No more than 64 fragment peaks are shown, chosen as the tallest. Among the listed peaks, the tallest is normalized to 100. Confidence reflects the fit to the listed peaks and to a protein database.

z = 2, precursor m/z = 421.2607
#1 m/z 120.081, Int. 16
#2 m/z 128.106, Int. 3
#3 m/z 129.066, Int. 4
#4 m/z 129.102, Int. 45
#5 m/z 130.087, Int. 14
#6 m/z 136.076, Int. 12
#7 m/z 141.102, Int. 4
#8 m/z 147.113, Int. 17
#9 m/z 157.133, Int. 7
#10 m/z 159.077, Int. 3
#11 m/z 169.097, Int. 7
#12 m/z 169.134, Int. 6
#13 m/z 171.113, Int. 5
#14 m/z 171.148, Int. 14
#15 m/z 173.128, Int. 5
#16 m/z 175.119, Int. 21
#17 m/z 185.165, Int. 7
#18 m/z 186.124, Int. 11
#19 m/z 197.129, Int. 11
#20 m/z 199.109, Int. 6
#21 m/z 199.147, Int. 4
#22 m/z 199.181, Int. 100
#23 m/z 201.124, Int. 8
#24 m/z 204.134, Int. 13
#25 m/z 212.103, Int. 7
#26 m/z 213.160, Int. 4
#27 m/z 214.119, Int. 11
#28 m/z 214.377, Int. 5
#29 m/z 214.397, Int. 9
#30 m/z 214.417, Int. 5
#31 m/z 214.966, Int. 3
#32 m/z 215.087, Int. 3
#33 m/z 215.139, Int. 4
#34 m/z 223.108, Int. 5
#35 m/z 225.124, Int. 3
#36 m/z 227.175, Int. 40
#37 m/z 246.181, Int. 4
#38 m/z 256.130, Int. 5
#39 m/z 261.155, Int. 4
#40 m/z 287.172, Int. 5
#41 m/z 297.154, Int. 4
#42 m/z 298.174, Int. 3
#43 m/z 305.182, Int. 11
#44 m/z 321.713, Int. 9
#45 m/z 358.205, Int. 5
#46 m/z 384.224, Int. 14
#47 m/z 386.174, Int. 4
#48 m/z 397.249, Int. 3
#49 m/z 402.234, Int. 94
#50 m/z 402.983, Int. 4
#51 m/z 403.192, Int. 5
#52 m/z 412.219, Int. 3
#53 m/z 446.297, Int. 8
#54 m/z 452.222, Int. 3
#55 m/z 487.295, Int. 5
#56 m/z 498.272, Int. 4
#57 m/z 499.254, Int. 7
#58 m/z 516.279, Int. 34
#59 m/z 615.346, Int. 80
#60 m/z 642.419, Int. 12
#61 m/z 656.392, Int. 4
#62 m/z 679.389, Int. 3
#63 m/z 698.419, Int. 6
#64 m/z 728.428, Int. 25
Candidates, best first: {"LLVNPTGK": "99%"}
Mods: none
Chemical formula: C38H68N10O11
Monoisotopic mass: 840.5069 Da
Precursor mass error: -0.1 ppm
Explained intensity: 70%
Bond coverage: 7 of 7
Order not shown by the fragments: none
Fragment ions: 129.102 = y1-H2O, 130.087 = y1-NH3, 147.113 = y1, 159.077 = TG internal, 171.113 = PT-CO internal, 185.165 = LV-CO internal, 186.124 = y2-H2O, 199.109 = PT internal, 199.181 = a2, 204.134 = y2, 212.103 = NP internal, 213.160 = LV internal, 214.119 = VN internal, 227.175 = b2, 256.130 = PTG internal, 287.172 = y3-H2O, 305.182 = y3, 384.224 = y4-H2O, 402.234 = y4, 412.219 = VNPT internal, 498.272 = y5-H2O, 499.254 = y5-NH3, 516.279 = y5, 615.346 = y6, 728.428 = y7

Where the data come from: The peptides come from proteins digested with trypsin. Peptides were fragmented with HCD and the spectra were recorded on Q Exactive HF.